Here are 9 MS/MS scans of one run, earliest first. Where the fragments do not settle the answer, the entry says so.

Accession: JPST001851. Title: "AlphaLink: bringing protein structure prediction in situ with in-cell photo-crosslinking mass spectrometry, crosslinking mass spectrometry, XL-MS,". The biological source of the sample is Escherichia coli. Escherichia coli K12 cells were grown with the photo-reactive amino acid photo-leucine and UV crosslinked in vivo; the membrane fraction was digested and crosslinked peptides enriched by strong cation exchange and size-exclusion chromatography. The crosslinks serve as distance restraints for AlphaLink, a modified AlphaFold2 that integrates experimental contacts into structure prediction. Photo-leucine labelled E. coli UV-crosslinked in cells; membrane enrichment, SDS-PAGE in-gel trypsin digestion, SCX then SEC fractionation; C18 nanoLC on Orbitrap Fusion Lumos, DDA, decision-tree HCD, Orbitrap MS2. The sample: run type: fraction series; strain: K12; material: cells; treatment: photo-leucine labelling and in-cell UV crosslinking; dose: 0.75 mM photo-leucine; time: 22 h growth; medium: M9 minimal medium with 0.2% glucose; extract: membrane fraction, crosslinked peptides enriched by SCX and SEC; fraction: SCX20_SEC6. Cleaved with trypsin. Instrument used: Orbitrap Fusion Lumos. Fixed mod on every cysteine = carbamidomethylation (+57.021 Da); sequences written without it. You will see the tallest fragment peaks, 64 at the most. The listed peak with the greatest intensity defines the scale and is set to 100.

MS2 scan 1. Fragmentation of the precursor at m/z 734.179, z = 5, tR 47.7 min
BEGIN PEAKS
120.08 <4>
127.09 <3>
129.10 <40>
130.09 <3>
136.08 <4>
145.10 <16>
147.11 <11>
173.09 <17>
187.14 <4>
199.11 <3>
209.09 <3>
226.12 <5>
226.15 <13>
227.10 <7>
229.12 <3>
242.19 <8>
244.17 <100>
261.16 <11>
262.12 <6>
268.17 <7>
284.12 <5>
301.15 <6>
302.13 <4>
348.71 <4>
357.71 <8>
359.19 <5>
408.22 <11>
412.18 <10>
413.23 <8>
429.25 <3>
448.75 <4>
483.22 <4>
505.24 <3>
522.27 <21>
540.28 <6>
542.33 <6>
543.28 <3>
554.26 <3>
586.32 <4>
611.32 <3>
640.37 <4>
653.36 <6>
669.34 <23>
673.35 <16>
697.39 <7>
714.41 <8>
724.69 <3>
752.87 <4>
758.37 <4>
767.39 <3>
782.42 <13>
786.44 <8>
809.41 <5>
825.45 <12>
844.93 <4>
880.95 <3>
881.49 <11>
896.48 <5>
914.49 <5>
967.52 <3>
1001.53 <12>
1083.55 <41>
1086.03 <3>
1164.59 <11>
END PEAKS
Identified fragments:
y1 +K	147.11
y2 +P	244.17
y3 +D	359.19
b2 +KI	242.19
y1-H2O	129.10
y1-NH3	130.09
y2-H2O	226.15
int. PDA	284.12
int. QPDA	412.18
imm F	120.08
Candidate sequences: {"KIMQAANISQPDANQLLAASRGEFVAGISDPNDPK": "possible"}
Precursor neutral mass: 3665.859 Da

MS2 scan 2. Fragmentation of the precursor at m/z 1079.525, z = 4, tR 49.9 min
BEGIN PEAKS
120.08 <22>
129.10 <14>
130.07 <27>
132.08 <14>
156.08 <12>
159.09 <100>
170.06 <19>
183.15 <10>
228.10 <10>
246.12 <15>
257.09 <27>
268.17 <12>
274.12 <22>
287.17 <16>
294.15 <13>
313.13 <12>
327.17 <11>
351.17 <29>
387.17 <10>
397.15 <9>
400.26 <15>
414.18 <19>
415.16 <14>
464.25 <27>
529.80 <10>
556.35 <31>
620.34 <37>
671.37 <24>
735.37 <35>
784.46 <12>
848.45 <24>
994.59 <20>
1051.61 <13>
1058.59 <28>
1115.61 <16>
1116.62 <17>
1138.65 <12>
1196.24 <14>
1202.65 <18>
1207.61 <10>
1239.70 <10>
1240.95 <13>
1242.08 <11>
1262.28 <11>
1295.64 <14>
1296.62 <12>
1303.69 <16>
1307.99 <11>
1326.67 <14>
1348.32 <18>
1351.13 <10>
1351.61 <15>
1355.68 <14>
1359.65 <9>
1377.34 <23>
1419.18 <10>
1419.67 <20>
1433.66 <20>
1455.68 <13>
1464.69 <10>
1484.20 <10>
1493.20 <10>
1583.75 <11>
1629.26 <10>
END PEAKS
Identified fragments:
y2 +M[+15.9949]K	294.15
y3 +G	351.17
y4 +L	464.25
y6 +GV	620.34
y7 +D	735.37
y8 +I	848.45
y10 +PL	1058.59
y10^2	529.80
y11 +G	1115.61
y12 +S	1202.65
y13 +T	1303.69
y34^3	1262.28
b2 +WS	274.12
b29^2	1629.26
y1-H2O	129.10
y3-CH4SO	287.17
y4-CH4SO	400.26
y6-CH4SO	556.35
y7-CH4SO	671.37
y8-CH4SO	784.46
y10-CH4SO	994.59
y11-CH4SO	1051.61
y12-CH4SO	1138.65
y13-CH4SO	1239.70
b3-H2O	313.13
b4-H2O	414.18
a2	246.12
int. GPL	268.17
imm F	120.08
imm W	159.09
y11+i	1116.62
Candidate sequences: {"WSGTVTVDTTIQEHRDRGDTYNGQFFTSGPLIDGVLGM[+15.9949]K": "probable"}
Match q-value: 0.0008
Protein: Colicin I receptor (cirA, P17315)
Precursor neutral mass: 4314.071 Da

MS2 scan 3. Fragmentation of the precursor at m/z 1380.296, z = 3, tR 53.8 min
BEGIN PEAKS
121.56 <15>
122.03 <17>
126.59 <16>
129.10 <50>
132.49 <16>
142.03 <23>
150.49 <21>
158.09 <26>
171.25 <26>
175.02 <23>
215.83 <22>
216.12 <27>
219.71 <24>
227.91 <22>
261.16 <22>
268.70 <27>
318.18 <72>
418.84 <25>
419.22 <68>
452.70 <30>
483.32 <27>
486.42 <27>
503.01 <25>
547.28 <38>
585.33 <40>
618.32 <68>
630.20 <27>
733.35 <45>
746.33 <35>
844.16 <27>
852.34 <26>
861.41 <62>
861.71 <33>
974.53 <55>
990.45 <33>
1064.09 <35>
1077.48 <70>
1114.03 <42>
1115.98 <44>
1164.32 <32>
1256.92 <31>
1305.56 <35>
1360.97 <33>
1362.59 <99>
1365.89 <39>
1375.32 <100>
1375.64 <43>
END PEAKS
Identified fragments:
y2 +NK	261.16
y4 +TG	419.22
y5 +Q	547.28
y6 +A	618.32
y7 +D	733.35
y9 +GA	861.41
y10 +E	990.45
y11 +S	1077.48
y13 +NN	1305.56
y14 +G	1362.59
b9	974.53
y1-H2O	129.10
Candidate sequences: {"LGFKGETQINSDLTGYGQWEYNFQGNNSEGADAQTGNK": "probable"}
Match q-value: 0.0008
Protein: Outer membrane porin F (ompF, P02931)
Precursor neutral mass: 4137.866 Da

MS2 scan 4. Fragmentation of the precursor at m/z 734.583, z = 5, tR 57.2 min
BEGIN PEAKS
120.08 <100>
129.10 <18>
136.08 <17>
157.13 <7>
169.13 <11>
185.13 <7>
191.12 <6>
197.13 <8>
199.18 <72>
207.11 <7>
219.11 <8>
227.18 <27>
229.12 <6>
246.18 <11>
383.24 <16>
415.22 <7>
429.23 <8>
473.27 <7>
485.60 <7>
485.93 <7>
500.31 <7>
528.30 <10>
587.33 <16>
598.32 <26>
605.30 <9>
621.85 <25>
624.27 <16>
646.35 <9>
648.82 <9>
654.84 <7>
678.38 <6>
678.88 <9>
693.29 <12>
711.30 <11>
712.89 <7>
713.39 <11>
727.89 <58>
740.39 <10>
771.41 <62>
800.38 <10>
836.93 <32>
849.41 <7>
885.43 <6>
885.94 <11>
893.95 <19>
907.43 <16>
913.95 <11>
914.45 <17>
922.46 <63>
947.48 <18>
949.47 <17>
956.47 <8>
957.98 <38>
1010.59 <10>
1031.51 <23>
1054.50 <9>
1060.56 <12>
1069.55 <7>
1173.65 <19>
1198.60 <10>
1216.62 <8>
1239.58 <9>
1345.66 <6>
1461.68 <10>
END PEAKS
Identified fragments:
y2 +VK	246.18
y3 +H	383.24
y10^2	621.85
y12^2 +PD	727.89
y12^3	485.60
y13^2 +S	771.41
y14^2 +M	836.93
y15^2 +N	893.95
y16^2 +G	922.46
y17^2 +A	957.98
y18^2 +F	1031.51
b2 +LI	227.18
b4 +SD	429.23
b5 +V	528.30
b10	1010.59
b11 +Y	1173.65
b11^2	587.33
y1-H2O	129.10
y15-NH3^2	885.43
y16-NH3^2	913.95
y17-NH3^2	949.47
b13-H2O^2	678.38
a2	199.18
a5	500.31
int. PV-CO	169.13
int. FA-CO	191.12
int. PV	197.13
int. FA	219.11
int. ISDV	415.22
int. PVYI	473.27
imm F	120.08
imm Y	136.08
y12^3+i	485.93
b13-H2O^2+i	678.88
y15-NH3^2+i	885.94
y16-NH3^2+i	914.45
Candidate sequences: {"LISDVSAKPVYISSFFAGNMSPDGYRQLLEHVK": "probable"}
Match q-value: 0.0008
Protein: Uncharacterized protein YbcH (ybcH, P37325)
Precursor neutral mass: 3667.879 Da

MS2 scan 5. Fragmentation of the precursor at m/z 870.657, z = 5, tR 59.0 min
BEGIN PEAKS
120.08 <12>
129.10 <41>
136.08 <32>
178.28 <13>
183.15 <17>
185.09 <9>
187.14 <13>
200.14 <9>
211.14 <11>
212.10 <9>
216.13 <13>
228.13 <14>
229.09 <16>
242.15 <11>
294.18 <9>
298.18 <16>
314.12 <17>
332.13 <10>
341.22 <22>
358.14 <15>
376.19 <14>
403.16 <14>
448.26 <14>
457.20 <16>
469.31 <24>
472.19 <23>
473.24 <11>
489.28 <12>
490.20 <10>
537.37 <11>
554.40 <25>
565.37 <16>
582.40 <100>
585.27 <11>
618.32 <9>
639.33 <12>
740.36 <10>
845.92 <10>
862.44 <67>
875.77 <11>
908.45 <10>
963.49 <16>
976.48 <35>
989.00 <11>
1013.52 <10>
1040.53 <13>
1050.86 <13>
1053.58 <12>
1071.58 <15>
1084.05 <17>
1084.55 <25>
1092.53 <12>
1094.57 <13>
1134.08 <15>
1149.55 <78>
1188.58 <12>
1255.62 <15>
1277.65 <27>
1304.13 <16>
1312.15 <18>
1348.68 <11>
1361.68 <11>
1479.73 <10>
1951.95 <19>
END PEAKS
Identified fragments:
y3 +NSR	376.19
y4 +I	489.28
y5 +E	618.32
y7 +PF	862.44
y8 +T	963.49
y9 +E	1092.53
y10 +G	1149.55
y11 +K	1277.65
y11^2	639.33
y12 +A	1348.68
y13 +M	1479.73
y13^2	740.36
y17	1951.95
y17^2	976.48
y18^2 +K	1040.53
y19^2 +S	1084.05
y23^2	1312.15
y24^2 +V	1361.68
b4	469.31
b5 +I	582.40
b10	1071.58
y8-H2O^2	473.24
b5-NH3	565.37
b8-H2O^2	448.26
b10-H2O	1053.58
a5	554.40
int. IP-CO	183.15
int. PS	185.09
int. AK	200.14
int. IP	211.14
int. SK	216.13
int. LN	228.13
int. NN	229.09
int. IQ	242.15
int. IPS	298.18
int. PSM[+15.9949]-H2O	314.12
int. PSM[+15.9949]	332.13
int. LNL	341.22
int. NNE	358.14
int. PSM[+15.9949]A	403.16
int. VNNE	457.20
int. PSM[+15.9949]AS	490.20
imm F	120.08
y19^2+i	1084.55
Candidate sequences: {"KLNLIPSM[+15.9949]ASIQTTLVNNEVSKPLFDMAKGETPFEINSR": "probable"}
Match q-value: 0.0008
Protein: Protein YdgA (ydgA, P77804)
Precursor neutral mass: 4348.249 Da

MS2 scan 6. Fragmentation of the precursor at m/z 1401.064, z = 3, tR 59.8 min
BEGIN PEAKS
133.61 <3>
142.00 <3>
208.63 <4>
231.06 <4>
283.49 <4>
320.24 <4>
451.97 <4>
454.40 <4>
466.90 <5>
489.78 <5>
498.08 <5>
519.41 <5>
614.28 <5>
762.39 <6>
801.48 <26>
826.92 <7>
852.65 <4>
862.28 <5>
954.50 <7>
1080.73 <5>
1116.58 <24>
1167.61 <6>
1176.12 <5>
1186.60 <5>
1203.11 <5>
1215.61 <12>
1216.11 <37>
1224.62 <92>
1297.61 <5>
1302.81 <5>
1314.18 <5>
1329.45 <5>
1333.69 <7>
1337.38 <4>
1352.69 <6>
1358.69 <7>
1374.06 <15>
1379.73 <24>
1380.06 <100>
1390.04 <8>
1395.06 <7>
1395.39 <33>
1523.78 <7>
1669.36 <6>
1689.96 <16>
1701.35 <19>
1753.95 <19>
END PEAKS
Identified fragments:
y8	801.48
y17	1753.95
b18^2	1116.58
b20^2 +TD	1224.62
y17-CH4SO	1689.96
b20-H2O^2	1215.61
b20-NH3^2	1216.11
precursor-CH4SO^3	1379.73
precursor-H2O^3	1395.06
precursor-NH3^3	1395.39
precursor-CH4SO^3+i	1380.06
Candidate sequences: {"TFNEFFVRPLRDEVRPIDTDPNVLVM[+15.9949]PADGVISQLGK": "possible"}
Precursor neutral mass: 4200.170 Da

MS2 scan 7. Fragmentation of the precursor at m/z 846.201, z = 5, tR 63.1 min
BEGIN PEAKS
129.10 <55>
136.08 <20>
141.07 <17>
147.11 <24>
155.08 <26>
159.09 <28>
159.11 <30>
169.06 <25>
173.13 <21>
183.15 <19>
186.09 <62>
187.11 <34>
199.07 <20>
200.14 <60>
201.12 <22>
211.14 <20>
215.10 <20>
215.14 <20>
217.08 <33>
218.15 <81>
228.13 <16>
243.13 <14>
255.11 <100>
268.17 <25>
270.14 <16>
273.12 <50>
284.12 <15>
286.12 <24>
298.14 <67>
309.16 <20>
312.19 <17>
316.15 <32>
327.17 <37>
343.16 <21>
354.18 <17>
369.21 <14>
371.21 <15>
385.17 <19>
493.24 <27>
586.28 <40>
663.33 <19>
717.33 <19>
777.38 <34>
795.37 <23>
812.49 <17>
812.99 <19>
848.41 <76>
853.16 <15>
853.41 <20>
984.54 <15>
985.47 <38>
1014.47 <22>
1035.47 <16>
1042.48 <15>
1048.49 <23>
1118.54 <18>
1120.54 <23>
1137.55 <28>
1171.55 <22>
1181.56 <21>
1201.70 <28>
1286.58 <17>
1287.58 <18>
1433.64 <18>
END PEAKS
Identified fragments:
y1 +K	147.11
y2 +A	218.15
y7	663.33
y8 +N	777.38
y9 +A	848.41
y10 +H	985.47
y10^2	493.24
y11 +W	1171.55
y11^2	586.28
y12 +D	1286.58
y13 +F	1433.64
y13^2	717.33
y15^2 +GV	795.37
y19^2	1035.47
y27^3	1014.47
b2 +AN	186.09
b3 +S	273.12
y1-H2O	129.10
y2-H2O	200.14
y2-NH3	201.12
y3-NH3	316.15
b2-NH3	169.06
b3-H2O	255.11
b4-H2O	354.18
int. GP	155.08
int. SV-CO	159.11
int. PL-CO	183.15
int. SV	187.11
int. DT-H2O	199.07
int. PL	211.14
int. VD	215.10
int. LT	215.14
int. DT	217.08
int. GPL	268.17
int. MGP	286.12
int. PLT	312.19
int. GPLT	369.21
imm W	159.09
y12+i	1287.58
Candidate sequences: {"ANSVDTVMGPLTWDEKGDLKGFEFGVFDWHANGTATDAK": "probable"}
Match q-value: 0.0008
Precursor neutral mass: 4225.969 Da

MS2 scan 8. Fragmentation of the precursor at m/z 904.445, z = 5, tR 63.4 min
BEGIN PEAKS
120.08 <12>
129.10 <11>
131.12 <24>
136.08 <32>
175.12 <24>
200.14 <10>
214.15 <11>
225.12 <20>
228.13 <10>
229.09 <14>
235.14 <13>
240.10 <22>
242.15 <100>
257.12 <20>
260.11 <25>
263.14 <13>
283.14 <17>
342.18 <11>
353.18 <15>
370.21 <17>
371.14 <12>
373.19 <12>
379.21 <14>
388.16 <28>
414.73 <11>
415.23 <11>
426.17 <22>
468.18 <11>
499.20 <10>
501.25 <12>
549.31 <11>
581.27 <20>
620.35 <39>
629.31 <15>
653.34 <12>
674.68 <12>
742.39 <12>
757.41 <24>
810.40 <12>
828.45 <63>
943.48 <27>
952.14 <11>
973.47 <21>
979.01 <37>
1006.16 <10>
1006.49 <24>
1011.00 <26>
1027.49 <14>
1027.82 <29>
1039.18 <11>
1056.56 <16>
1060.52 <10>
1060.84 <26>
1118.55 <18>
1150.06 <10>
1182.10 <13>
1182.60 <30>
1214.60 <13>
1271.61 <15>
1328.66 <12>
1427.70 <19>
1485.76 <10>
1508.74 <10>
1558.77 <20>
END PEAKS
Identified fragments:
y1 +R	175.12
y4 +NFL	549.31
y5 +A	620.35
y6 +H	757.41
y6^2	379.21
y7 +A	828.45
y7^2	414.73
y8 +D	943.48
y9 +L	1056.56
y17^2	1011.00
y19^2 +YD	1150.06
y21^2 +DK	1271.61
y25^3	1027.49
y26^3 +V	1060.52
b2 +LQ	242.15
b3 +M	373.19
b4 +Q	501.25
b5 +Q	629.31
b6 +L	742.39
b23^2	1427.70
b23^3	952.14
b25^2 +DF	1558.77
y13-CH4SO	1485.76
y17-CH4SO^2	979.01
b2-NH3	225.12
a2	214.15
int. NI-CO	200.14
int. NI	228.13
int. NN	229.09
int. VY-CO	235.14
int. QQ	257.12
int. QM	260.11
int. VY	263.14
int. NNI	342.18
int. QQL	370.21
int. QMQ	388.16
int. YFD	426.17
imm F	120.08
imm Y	136.08
y7^2+i	415.23
y25^3+i	1027.82
y26^3+i	1060.84
Candidate sequences: {"LQMQQLQQNNIVYFDLDKYDIRSDFAQM[+15.9949]LDAHANFLR": "confident"}
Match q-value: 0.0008
Protein: Peptidoglycan-associated lipoprotein (pal, P0A913)
Precursor neutral mass: 4517.189 Da

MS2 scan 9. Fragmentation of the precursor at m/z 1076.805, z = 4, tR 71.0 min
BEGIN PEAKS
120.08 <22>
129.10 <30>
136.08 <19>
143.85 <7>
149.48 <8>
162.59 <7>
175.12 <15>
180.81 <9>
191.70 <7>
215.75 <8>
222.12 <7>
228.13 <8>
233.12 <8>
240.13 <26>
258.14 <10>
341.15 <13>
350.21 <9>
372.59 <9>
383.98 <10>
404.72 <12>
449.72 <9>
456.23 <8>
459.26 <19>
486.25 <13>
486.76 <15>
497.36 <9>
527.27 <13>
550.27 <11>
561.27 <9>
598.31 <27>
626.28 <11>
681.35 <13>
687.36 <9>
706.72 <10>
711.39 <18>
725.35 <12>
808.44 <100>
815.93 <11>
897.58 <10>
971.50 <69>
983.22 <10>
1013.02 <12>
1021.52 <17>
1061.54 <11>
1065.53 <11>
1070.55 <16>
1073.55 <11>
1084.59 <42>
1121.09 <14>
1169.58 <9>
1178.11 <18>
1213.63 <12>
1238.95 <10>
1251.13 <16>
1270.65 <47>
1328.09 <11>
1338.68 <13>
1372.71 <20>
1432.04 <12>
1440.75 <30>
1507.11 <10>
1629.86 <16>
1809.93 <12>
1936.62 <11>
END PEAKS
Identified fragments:
y1 +R	175.12
y4 +SHG	456.23
y5 +A	527.27
y6 +A	598.31
y7 +I	711.39
y8 +P	808.44
y8^2	404.72
y9 +Y	971.50
y9^2	486.25
y10 +I	1084.59
y11 +E	1213.63
y12 +G	1270.65
y14 +GL	1440.75
b2 +EK	258.14
b15	1629.86
b20^2	1070.55
b23^2 +VDF	1251.13
b2-H2O	240.13
b20-H2O^2	1061.54
int. GLG	228.13
int. PDQ	341.15
int. PTFL	459.26
imm F	120.08
imm Y	136.08
y9^2+i	486.76
Candidate sequences: {"EKPTFLVANKTDGLDPDQAVVDFYSLGLGEIYPIAASHGR": "probable"}
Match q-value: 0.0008
Protein: GTPase Der (der, P0A6P6)
Precursor neutral mass: 4303.191 Da